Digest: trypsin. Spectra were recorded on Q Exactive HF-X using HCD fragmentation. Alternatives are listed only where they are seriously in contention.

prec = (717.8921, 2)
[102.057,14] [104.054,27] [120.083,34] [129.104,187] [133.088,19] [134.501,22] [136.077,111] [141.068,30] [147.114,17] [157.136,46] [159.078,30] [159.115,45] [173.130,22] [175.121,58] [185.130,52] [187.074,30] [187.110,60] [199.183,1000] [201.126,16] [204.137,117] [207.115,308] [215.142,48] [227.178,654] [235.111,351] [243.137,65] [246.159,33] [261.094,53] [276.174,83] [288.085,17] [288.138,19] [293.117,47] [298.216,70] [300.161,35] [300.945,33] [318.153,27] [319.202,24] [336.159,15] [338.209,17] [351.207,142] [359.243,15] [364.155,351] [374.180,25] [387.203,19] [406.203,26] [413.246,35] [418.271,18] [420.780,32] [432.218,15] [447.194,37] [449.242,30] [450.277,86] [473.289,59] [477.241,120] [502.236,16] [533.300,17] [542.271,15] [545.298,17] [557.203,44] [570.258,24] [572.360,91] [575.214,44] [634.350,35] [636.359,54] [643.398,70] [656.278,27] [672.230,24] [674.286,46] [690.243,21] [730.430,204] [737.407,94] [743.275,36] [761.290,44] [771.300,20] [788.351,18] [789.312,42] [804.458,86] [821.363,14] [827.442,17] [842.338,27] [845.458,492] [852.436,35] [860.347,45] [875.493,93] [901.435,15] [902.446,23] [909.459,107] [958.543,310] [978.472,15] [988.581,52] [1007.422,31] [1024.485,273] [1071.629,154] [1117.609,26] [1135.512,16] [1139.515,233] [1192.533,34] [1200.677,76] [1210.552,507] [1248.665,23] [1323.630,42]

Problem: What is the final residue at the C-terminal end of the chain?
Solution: Residue: arginine (R).

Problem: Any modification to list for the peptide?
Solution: Nope.

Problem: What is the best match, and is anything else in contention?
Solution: AYELIDSAVNLAR, 0.99

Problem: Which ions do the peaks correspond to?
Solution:
ion	m/z
y1	175.121
y2	246.159
y3	359.243
y4	473.289
y5	572.360
y6	643.398
y7	730.430
y8	845.458
y9	958.543
y10	1071.629
y11	1200.677
b2	235.111
b3	364.155
b4	477.241
y8-H2O	827.442
a2	207.115
a3	336.159
a4	449.242
int YEL	406.203
E immonium	102.057
Y immonium	136.077
Probably mixed in: SVMELAGITDVTAK, charge 2, m/z 717.89; its peaks: y1 147.114, b2 187.110, b3 318.153, y3 319.202, y4 418.271, b4 447.194, y5 533.300, y6 634.350, y8 804.458, y9 875.493, y10 988.581, y12 1248.665